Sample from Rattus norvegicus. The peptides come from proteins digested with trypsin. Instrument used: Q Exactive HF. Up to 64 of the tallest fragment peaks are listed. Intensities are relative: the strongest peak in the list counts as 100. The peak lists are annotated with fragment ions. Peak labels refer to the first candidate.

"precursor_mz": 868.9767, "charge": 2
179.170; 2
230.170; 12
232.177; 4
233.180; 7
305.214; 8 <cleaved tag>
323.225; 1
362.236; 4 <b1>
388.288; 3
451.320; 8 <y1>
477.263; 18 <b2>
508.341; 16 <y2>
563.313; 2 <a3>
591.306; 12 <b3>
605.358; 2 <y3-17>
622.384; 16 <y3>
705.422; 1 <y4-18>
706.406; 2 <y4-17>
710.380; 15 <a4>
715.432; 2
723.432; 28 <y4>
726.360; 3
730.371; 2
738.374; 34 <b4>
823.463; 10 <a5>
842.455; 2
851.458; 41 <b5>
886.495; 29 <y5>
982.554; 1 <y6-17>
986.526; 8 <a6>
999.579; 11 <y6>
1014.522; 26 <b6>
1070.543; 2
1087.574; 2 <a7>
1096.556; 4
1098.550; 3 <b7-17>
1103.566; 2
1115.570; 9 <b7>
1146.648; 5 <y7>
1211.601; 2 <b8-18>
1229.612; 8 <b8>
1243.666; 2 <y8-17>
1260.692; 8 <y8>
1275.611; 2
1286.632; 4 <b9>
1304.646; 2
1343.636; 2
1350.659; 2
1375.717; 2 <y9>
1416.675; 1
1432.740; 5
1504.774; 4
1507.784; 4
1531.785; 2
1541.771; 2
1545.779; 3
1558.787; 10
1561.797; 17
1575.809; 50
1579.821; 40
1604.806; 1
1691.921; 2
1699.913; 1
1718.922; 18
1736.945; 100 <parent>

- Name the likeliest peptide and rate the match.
  [TMTpro]-GDNFLYTNGK[TMTpro]
Certainty: confident, 99%